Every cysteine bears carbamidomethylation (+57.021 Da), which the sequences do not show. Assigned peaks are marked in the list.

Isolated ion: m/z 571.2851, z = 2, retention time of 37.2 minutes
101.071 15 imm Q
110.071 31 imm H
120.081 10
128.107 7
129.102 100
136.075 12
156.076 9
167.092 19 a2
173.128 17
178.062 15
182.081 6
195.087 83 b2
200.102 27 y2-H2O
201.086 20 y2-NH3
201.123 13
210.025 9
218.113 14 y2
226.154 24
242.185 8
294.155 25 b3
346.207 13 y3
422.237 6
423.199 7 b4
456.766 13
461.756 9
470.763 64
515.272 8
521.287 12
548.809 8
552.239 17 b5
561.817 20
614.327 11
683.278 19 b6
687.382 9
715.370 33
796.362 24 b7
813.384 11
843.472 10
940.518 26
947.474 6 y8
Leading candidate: GHVEEMLKQA, probability 0.99
Molecular formula: C48H80N14O16S; Calculated monoisotopic mass: 1140.5597 Da; Error: -3.6 ppm; Intensity explained: 40%; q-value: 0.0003; Protein's organism: Homo sapiens; Order not fixed by the main ion series: G1-H2, Q9-A10

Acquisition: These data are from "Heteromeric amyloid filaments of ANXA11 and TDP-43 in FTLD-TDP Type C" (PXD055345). The sample was taken from Homo sapiens. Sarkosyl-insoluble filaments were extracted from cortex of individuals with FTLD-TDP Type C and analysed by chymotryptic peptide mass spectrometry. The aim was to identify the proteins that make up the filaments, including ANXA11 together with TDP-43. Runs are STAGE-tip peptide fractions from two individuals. The sample: material: prefrontal cortex, sarkosyl-insoluble filament extract; clinical group: FTLD-TDP type C; extract: sarkosyl-insoluble, chymotrypsin digest; fraction: 3. The protease used was chymotrypsin. MS instrument: Q Exactive Plus | fragmentation: HCD.